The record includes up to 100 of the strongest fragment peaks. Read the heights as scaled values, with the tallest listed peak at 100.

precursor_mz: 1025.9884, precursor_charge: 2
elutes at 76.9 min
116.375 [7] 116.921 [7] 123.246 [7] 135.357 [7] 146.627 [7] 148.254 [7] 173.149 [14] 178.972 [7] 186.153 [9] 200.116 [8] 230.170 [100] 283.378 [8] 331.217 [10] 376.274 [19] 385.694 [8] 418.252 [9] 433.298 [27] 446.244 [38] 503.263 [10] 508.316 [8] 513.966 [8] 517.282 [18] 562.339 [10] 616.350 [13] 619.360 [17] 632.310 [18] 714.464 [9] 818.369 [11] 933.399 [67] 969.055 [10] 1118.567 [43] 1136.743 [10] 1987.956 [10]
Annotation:
376.274: y1+ +K(tmt)
433.298: y2+ +G
562.339: y3+ +E
619.360: y4+ +G
1118.567: y8+
331.217: b1+ +(tmt)-T
446.244: b2+ +D
503.263: b3+ +G
632.310: b4+ +E
818.369: b6+ +GE
933.399: b7+ +D
418.252: a2+
230.170: whole tag
Proposed peptide: (tmt)-TDGEGEDPEC(cam)LGEGK(tmt)
Confidence: confident, 99%
Mods: a TMT 6/10/11-plex tag on the N-terminus, carbamidomethylation on C10 and a TMT 6/10/11-plex tag on K15
Formula: C78[13C]8H137N19[15N]2O34S
Monoisotopic mass: 2049.9567 Da
Precursor error: +2.7 ppm
Backbone bonds with an ion: 10 of 14
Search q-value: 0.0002
Protein: Immunity-related GTPase family Q protein (IRGQ, Q8WZA9)
Location: 331-345
Organism: Homo sapiens
Order not fixed by the main ion series: G5-E6, P8-L11

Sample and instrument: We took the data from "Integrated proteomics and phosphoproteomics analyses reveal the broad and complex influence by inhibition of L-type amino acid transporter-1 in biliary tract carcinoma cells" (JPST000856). Derived from Homo sapiens. Experimental condition: strain: KKU-055; material: biliary tract cancer cells; extract: whole proteome. Proteolytic enzyme: trypsin. The instrument was Q Exactive.